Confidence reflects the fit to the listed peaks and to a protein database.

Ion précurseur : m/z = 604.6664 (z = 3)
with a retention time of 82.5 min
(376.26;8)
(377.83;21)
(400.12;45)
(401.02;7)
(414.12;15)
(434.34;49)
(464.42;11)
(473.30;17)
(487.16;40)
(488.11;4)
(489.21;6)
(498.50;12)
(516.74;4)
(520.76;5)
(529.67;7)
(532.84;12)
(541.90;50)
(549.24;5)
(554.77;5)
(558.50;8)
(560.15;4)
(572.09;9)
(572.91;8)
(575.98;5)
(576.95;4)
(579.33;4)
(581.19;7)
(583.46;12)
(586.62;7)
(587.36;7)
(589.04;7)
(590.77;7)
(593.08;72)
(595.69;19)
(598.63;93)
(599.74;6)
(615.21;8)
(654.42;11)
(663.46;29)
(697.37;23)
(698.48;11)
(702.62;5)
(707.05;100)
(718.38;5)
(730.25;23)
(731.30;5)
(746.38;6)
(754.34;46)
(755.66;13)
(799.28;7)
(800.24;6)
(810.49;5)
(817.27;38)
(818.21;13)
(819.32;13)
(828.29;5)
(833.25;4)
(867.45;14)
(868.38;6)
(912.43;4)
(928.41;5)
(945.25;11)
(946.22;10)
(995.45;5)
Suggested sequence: [+229.1629]-ALPSVGLQSDQSPQR 99%
Formula: C74[13C]4H131N22[15N]O26 | Theoretical neutral mass: 1810.9740 Da | Error: +1.8 ppm | Cleavages seen: 10 of 14 | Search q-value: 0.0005 | Source protein: Anion exchange protein 3 (Slc4a3, P16283) | Residues: 187-201
Peak identities: 400.12 = y3; 487.16 = y4; 615.21 = y5; 730.25 = y6; 817.27 = y7; 945.25 = y8; 473.30 = y8(2+); 529.67 = y9(2+); 558.50 = y10(2+); 414.12 = b2; 697.37 = b5; 754.34 = b6; 377.83 = b6(2+); 867.45 = b7; 434.34 = b7(2+); 995.45 = b8; 498.50 = b8(2+); 541.90 = b9(2+); 663.46 = b11(2+); 707.05 = b12(2+); 755.66 = b13(2+); 799.28 = y7-H2O; 489.21 = b8-H2O(2+); 532.84 = b9-H2O(2+); 654.42 = b11-H2O(2+); 598.63 = prec-H2O(3+); 401.02 = y3+i; 488.11 = y4+i; 698.48 = b5+i; 731.30 = y6+i; 818.21 = y7+i; 868.38 = b7+i

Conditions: Organisms in this study: Homo sapiens and Mus musculus. Urea lysis, reduction/alkylation, methanol-chloroform precipitation, LysC/trypsin digestion, TMT10-plex labelling, basic-pH reversed-phase fractionation (12 fractions), nanoLC C18 with SPS-MS3 on an Orbitrap Fusion. Sample details: material: hippocampus; tmt channels: Ubqln2 knockout and wild type littermates mixed; method: TMT10-plex SPS-MS3, Orbitrap Fusion; fraction: 7. The sample was digested using trypsin. Fragment ions were generated by CID. Fragment m/z values are accurate only to about 0.5.